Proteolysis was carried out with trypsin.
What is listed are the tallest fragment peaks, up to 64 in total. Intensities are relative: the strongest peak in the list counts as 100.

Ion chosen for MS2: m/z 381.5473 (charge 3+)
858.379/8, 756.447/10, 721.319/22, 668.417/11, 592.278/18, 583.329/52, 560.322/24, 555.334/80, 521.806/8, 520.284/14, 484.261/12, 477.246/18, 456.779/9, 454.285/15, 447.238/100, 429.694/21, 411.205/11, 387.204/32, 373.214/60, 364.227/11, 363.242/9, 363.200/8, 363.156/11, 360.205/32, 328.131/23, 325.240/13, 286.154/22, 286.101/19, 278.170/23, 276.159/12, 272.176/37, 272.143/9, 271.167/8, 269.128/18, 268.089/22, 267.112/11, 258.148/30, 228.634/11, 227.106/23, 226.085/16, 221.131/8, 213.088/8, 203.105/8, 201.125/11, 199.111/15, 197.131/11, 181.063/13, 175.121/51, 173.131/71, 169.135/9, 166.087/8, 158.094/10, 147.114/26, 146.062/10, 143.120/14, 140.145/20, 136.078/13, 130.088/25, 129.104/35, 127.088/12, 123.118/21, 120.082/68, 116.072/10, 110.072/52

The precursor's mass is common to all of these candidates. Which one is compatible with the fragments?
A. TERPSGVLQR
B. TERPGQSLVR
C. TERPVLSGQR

Answer: C (TERPVLSGQR). Matched b and y ions by option: 5 for A, 5 for B and 9 for C.

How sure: 99%
Fragment annotation:
ion	m/z
y1-17	158.094
y1	175.121
a2	203.105
b2-18	213.088
internal-LSG	258.148
y2-17	286.154
y3	360.205
b3	387.204
y4	447.238
y8^2	456.779
b4	484.261
a5	555.334
y5	560.322
b5	583.329
y7	756.447